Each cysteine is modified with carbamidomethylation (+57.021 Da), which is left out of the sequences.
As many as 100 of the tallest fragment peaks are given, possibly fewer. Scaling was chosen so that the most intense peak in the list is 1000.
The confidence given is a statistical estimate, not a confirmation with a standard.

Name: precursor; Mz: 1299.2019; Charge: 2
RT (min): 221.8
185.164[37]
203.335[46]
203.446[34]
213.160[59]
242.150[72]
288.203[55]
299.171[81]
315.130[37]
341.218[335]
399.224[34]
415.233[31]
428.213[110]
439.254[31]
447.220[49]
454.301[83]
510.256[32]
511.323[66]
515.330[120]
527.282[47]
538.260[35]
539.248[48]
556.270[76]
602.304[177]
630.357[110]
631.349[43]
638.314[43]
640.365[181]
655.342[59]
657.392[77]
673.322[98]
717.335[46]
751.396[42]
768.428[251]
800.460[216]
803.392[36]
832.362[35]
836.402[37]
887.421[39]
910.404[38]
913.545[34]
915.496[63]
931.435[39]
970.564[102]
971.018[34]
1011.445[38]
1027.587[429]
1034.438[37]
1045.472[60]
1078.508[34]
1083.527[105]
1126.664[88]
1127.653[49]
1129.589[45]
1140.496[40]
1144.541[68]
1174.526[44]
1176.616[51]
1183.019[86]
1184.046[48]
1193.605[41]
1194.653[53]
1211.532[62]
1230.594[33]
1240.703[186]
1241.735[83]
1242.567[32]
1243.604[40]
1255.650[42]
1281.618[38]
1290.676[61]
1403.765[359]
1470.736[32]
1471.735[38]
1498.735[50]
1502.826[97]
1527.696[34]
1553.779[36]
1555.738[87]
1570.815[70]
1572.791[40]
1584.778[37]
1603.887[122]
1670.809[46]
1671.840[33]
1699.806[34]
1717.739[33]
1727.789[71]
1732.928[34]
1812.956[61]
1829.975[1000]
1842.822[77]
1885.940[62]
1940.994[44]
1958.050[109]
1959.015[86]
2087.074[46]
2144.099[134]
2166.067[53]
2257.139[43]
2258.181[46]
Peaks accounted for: 1829.975 y17 | 1027.587 y10 | 1403.765 y13 | 341.218 b3 | 768.428 b7 | 800.460 y7 | 1240.703 y12 | 640.365 b6 | 2144.099 y20 | 1603.887 y15 | 515.330 y4 | 630.357 y5 | 428.213 int(QLGE) | 1958.050 y18 | 970.564 y9 | 1502.826 y14 | 1126.664 y11 | 454.301 b4 | 299.171 int(QLG) | 242.150 int(IQ) | 1570.815 b14 | 511.323 b5 | 915.496 y17 2+ | 1290.676 precursor-NH3 2+ | 1812.956 y17-NH3 | 213.160 b2 | 288.203 y2 | 1194.653 b11 | 1176.616 b11-H2O | 2087.074 y19 | 1940.994 y18-NH3 | 751.396 b7-NH3 | 1471.735 b13 | 185.164 a2 | 315.130 int(GEQ) | 1553.779 b14-NH3 | 1732.928 y16 | 913.545 y8 | 399.224 int(LGID) | 971.018 y18-NH3 2+
Proposed peptide: VIQLGEQPETVYNVGGLGIDNILR [0.99]
PTMs: none
Calculated monoisotopic mass: 2596.3861 Da
Precursor mass error: +1.2 ppm
Neutral mass: 2596.389 Da
Order not fixed by the main ion series: V1-I2, G18-I19, N21-I22, L23-R24

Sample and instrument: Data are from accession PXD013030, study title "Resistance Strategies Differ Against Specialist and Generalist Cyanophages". Sample details: organism: Synechococcus; treatment: uninfected. Digestion: trypsin. Instrument used: Q Exactive. Fragmentation used: HCD.